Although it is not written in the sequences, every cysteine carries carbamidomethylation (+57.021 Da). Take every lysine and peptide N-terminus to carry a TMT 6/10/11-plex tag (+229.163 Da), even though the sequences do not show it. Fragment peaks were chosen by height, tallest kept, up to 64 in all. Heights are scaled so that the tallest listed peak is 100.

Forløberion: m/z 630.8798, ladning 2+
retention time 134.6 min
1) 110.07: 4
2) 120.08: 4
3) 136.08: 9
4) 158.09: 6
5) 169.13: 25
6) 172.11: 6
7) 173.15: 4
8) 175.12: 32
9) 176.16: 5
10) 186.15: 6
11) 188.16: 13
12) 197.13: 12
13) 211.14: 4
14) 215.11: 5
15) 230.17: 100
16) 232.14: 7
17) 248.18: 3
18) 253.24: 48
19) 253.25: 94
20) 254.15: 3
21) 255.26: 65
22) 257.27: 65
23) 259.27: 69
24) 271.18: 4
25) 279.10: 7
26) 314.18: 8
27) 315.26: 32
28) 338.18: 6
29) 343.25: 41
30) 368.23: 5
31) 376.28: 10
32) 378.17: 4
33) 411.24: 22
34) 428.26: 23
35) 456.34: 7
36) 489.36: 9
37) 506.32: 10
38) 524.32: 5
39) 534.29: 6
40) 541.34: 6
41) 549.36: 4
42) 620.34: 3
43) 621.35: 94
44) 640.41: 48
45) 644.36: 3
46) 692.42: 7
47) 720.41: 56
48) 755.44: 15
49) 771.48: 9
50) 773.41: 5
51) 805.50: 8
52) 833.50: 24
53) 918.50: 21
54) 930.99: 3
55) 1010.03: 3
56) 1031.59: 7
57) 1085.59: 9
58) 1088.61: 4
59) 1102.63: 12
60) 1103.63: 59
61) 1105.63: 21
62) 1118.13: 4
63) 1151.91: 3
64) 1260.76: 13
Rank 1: LYDVLPVGR
Certainty: 0.99
Other contenders: -
Mods: only the fixed ones | Molecular formula: C56[13C]4H98N13[15N]O15 | Theoretical neutral mass: 1259.7441 Da | Bond coverage: 7 of 8 | Source protein: 2,4-dienoyl-CoA reductase, mitochondrial (MGAL_10B013943, A0A8B6F3D1) | Neutral mass: 1259.745 Da
Marked peaks:
mz,ion
230.17,whole tag
621.35,b3
720.41,b4
640.41,y6
343.25,b1
315.26,a1
175.12,y1
833.50,b5
428.26,y4
411.24,y4-17
918.50,y8
755.44,y7
1260.76,p
506.32,b2
136.08,imm. Y
805.50,a5
314.18,y3-17
692.42,a4
232.14,y2
541.34,y5
158.09,y1-17
215.11,y2-17
524.32,y5-17
378.17,int YDV
271.18,y5(2+)
254.15,int PVG

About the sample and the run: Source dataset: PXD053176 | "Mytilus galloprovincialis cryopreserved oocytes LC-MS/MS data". Organism of origin: Mytilus galloprovincialis. Experimental condition: material: oocytes; multiplexed conditions: seawater control, DMSO 1.5 M, ethylene glycol 1.5 M, each cryoprotectant with flash freezing or monitored slow freezing; fraction: 6. Enzyme: trypsin. Mass spectrometer: LTQ Orbitrap Elite.